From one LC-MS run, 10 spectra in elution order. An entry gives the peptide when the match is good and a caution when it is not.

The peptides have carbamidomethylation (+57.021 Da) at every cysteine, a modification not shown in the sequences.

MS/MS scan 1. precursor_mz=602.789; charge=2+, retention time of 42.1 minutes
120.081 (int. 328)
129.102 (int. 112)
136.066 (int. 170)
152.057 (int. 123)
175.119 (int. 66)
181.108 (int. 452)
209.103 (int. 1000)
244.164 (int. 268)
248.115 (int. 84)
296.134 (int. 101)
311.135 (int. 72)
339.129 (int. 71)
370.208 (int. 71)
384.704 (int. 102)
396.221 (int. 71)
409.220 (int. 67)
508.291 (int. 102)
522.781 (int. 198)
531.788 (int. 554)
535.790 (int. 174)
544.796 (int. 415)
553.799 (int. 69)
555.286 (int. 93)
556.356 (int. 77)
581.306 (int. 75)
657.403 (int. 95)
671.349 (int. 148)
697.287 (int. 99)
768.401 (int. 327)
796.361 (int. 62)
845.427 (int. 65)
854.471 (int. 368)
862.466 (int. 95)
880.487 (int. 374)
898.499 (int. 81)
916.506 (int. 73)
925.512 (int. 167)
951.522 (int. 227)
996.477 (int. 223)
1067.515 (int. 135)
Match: HASLVGQTS[+79.9663]PK
Confidence in the match: 75%
Runners-up: HASLVGQT[+79.9663]SPK, probability 20%
Source protein: Nucleolar protein 58 (NOP58, Q9Y2X3)
Identified fragments under the best match:
y2	244.164
y6	697.287
y7	796.361
y9	996.477
y10	1067.515
b2	209.103
b3	296.134
b4	409.220
b5	508.291
y1-H2O	129.102
y9-H3PO4	898.499
a2	181.108
prec-H3PO4 2+	553.799

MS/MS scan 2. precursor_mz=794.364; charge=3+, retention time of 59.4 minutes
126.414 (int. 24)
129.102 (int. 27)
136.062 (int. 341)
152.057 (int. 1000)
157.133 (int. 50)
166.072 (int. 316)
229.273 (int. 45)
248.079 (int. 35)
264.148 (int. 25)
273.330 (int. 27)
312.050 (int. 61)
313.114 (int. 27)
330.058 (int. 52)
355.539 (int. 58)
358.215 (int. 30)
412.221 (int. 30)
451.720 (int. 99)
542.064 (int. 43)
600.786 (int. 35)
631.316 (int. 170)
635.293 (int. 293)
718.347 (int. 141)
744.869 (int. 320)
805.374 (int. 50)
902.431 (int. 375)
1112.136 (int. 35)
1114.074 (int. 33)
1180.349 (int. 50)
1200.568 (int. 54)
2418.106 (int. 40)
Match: ALSSAVQASPTS[+79.9663]PGGSPSSPSSGQR with an M+1 precursor
Confidence in the match: 70%
Runners-up: ALSSAVQAS[+79.9663]PTSPGGSPSSPSSGQR with an M+1 precursor, probability 10%; something unlisted, probability 20%
Identified fragments under the best match:
y6	631.316
y7	718.347
y8	805.374
y9	902.431
y9 2+	451.720
y13	1200.568
y13 2+	600.786
y14-H3PO4 2+	635.293
b5-H2O	412.221
a2	157.133

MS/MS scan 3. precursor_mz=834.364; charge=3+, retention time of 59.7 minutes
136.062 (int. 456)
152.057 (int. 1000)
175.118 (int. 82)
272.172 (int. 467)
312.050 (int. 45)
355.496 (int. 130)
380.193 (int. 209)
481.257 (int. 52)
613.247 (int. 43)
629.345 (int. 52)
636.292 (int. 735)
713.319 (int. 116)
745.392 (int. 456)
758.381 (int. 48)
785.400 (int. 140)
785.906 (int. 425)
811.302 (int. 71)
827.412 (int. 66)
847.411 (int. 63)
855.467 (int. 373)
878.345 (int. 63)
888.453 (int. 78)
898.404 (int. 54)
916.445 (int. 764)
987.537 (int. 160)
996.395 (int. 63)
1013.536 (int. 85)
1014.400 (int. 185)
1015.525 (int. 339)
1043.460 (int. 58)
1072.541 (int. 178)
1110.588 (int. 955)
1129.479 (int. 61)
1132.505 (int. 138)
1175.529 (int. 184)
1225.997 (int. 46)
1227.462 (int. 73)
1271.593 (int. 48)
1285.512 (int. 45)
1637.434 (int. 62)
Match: LREVMESAVGNSSGSGQNEES[+79.9663]PR with an M+1 precursor
Confidence in the match: 90%
Runners-up: n/a
Source protein: F-box only protein 28 (FBXO28, Q9NVF7)
Identified fragments:
y1	175.118
y2	272.172
y6	811.302
y8	996.395
y11	1227.462
b5	629.345
b6	758.381
b8	916.445
b9	1015.525
b10	1072.541
y6-H3PO4	713.319
y8-H3PO4	898.404
y11-H3PO4	1129.479
b7-H2O	827.412

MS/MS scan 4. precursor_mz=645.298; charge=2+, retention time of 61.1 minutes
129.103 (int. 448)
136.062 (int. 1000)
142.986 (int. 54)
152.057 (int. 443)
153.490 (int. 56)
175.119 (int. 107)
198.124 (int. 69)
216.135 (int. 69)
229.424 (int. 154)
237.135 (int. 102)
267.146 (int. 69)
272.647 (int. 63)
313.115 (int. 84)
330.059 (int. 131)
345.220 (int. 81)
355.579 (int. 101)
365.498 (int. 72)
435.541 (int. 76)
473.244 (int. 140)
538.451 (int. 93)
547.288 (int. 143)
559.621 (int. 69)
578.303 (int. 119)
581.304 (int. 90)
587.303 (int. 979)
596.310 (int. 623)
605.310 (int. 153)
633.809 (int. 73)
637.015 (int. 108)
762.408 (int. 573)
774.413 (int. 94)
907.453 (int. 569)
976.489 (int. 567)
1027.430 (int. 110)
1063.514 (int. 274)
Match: KSS[+79.9663]FNVSDVAR
Confidence in the match: 95%
Runners-up: n/a
Source protein: Rho GTPase-activating protein 45 (ARHGAP45, Q92619)
Identified fragments:
y1	175.119
y3	345.220
y5	547.288
y8	907.453
b2	216.135
y9-H3PO4	976.489
y10-H3PO4	1063.514
b2-H2O	198.124
b9-NH3	1027.430
prec-H3PO4 2+	596.310

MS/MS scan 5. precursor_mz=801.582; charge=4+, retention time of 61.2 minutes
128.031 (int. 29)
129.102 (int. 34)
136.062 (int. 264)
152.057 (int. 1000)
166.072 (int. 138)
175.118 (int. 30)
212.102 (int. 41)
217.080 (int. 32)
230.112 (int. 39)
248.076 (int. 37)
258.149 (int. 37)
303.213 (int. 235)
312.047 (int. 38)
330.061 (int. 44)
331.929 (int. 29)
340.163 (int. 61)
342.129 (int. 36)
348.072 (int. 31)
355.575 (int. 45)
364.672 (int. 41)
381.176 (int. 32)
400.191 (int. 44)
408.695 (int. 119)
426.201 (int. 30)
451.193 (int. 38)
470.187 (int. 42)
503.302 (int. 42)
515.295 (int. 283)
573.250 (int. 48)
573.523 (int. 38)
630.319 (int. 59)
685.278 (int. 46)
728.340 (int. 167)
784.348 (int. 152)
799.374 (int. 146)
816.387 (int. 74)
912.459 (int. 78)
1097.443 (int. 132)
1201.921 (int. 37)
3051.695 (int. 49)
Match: APGVQM[+15.9949]QAIPEDAVHEDS[+79.9663]GDEDGEDPDKR
Confidence in the match: 90%
Runners-up: n/a
Source protein: Histone deacetylase 2 (HDAC2, Q92769)
Identified fragments:
y1	175.118
y2	303.213
y4	515.295
y4 2+	258.149
y5	630.319
y7	816.387
y7 2+	408.695
b7	728.340
b8	799.374
b9	912.459
y20-H3PO4 2+	1097.443
int PED	342.129

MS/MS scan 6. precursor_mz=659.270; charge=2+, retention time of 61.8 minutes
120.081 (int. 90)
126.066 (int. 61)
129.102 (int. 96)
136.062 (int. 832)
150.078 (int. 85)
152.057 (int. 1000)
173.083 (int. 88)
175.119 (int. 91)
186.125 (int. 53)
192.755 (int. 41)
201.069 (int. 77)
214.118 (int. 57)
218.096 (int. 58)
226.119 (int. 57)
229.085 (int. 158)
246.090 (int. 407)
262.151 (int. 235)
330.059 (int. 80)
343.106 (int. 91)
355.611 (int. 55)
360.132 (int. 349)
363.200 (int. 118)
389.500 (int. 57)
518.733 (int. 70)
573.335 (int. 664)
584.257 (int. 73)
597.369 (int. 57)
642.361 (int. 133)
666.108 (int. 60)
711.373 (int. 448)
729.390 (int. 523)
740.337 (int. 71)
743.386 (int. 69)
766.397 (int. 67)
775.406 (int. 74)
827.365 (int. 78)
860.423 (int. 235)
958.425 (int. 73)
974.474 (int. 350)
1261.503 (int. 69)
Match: MNNMSS[+79.9663]PLTSR
Confidence in the match: 99%
Runners-up: n/a
Source protein: C-myc promoter-binding protein (DENND4A, Q7Z401)
Identified fragments:
y1	175.119
y2	262.151
y3	363.200
y5	573.335
y6	740.337
y7	827.365
b2	246.090
b3	360.132
y6-H3PO4	642.361
y7-H3PO4	729.390
y8-H3PO4	860.423
y9-H3PO4	974.474
b3-NH3	343.106
a2	218.096

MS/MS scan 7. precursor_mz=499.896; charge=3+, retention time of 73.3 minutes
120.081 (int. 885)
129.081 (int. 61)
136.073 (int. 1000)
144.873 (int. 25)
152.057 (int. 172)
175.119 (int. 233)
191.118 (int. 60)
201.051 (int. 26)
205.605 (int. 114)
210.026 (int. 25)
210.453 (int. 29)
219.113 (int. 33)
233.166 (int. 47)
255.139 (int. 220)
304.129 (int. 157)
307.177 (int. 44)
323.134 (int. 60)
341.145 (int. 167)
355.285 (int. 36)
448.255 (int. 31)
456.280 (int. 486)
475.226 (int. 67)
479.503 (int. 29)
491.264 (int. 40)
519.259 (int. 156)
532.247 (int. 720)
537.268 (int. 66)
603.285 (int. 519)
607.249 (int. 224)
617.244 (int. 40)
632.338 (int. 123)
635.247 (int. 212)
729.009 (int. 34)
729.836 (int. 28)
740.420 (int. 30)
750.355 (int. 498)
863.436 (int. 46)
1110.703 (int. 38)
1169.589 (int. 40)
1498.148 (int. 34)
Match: PSSS[+79.9663]PVIFAGGQDR
Confidence in the match: 50%
Runners-up: PS[+79.9663]SSPVIFAGGQDR, probability 30%; PSS[+79.9663]SPVIFAGGQDR, probability 20%
Source protein: Poly(rC)-binding protein 2 (PCBP2, Q15366)
Identified fragments under the best match:
y1	175.119
y4	475.226
y5	532.247
y6	603.285
y7	750.355
y8	863.436
b6	635.247
b4-H3PO4	341.145
b6-H3PO4	537.268
a6	607.249
int FA-CO	191.118
int FA	219.113
immonium F	120.081

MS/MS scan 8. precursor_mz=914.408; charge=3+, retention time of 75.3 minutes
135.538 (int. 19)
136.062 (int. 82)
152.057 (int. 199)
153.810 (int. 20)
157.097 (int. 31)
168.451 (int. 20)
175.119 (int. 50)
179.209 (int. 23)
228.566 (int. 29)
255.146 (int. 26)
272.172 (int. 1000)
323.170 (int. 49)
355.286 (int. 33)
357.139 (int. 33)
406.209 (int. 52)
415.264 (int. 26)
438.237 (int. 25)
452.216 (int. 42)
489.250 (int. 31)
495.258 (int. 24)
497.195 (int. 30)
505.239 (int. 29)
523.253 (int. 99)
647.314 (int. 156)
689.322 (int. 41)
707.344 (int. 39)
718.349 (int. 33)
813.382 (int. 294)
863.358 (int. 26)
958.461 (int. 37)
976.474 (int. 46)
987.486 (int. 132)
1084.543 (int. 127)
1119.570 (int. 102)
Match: PGPAEAPSPTASPSGDAS[+79.9663]PPATAPYDPR
Confidence in the match: 55%
Runners-up: PGPAEAPSPTAS[+79.9663]PSGDASPPATAPYDPR, probability 25%; PGPAEAPSPTASPS[+79.9663]GDASPPATAPYDPR, probability 5%
Source protein: Zinc finger CCCH domain-containing protein 4 (ZC3H4, Q9UPT8)
Identified fragments under the best match:
y1	175.119
y2	272.172
y5	647.314
y6	718.349
y9	987.486
y10	1084.543
b4	323.170
b5	452.216
b6	523.253
b8	707.344
b11	976.474
y2-NH3	255.146
b6-H2O	505.239
b8-H2O	689.322
b11-H2O	958.461
a6	495.258
int PSGD	357.139
int PPATA	438.237

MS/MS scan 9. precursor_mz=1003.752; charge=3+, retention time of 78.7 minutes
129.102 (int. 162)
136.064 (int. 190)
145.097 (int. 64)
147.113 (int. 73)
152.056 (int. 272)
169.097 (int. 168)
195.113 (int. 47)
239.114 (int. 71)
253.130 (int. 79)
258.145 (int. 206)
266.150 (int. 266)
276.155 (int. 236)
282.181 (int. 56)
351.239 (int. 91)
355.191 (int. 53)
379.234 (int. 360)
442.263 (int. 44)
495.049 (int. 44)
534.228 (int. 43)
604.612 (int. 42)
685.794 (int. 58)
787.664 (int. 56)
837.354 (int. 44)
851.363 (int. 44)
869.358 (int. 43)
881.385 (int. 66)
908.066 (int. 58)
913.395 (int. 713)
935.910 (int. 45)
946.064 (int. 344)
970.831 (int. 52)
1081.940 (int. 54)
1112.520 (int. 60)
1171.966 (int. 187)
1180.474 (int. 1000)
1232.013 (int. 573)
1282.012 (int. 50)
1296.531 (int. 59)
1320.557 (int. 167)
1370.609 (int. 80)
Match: TAPPALPTGYDS[+79.9663]EEEEESRPMSYDEK with an M+1 precursor
Confidence in the match: 30%
Runners-up: TAPPALPT[+79.9663]GYDSEEEEESRPMSYDEK with an M+1 precursor, probability 20%; something unlisted, probability 50%
Identified fragments under the best match:
y1	147.113
y2	276.155
y7	869.358
y9	1112.520
y11	1370.609
y11 2+	685.794
y1-H2O	129.102
y2-H2O	258.145
y7-H2O	851.363
y20-H3PO4 2+	1180.474
a2	145.097
int APP	266.150
int PAL	282.181
int PPAL	379.234

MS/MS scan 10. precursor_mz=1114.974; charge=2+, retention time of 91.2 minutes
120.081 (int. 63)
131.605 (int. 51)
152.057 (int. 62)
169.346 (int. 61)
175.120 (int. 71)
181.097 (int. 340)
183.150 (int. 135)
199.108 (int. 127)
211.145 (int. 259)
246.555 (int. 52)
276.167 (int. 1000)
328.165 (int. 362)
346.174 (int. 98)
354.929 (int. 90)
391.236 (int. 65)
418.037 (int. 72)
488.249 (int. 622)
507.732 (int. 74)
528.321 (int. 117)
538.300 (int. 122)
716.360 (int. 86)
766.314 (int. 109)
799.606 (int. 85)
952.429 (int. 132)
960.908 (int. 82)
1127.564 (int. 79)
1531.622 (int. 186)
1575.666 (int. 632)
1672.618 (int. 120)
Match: PLPTFPTSECTS[+79.9663]DVEPDTR
Confidence in the match: 40%
Runners-up: PLPTFPTS[+79.9663]ECTSDVEPDTR, probability 25%; PLPTFPTSECT[+79.9663]SDVEPDTR, probability 20%; PLPTFPT[+79.9663]SECTSDVEPDTR, probability 5%
Source protein: ATP-dependent RNA helicase DDX54 (DDX54, Q8TDD1)
Identified fragments under the best match:
y1	175.120
y2	276.167
y4	488.249
y6	716.360
b2	211.145
y14-H3PO4	1575.666
b4-H2O	391.236
b5-H2O	538.300
a2	183.150
int PT-H2O	181.097
int PT	199.108
int PTF-H2O	328.165
int PTF	346.174
immonium F	120.081

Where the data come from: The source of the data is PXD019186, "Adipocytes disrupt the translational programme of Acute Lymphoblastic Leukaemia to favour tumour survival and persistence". Species sampled: Homo sapiens. Nalm-6 cells isolated from co-culture, lysed in urea buffer, reduced, alkylated and trypsin digested; desalted on Oasis HLB, phosphopeptides enriched with TiO2; nanoLC (EASY-Spray C18) Q Exactive Plus, data-dependent top-15 HCD. Recorded for this sample: strain: Nalm-6; material: leukaemia cells isolated from co-culture; health: acute lymphoblastic leukaemia; medium: RPMI 1640 with 10% FBS; extract: phosphopeptides (TiO2 enrichment). The proteins had been digested by trypsin.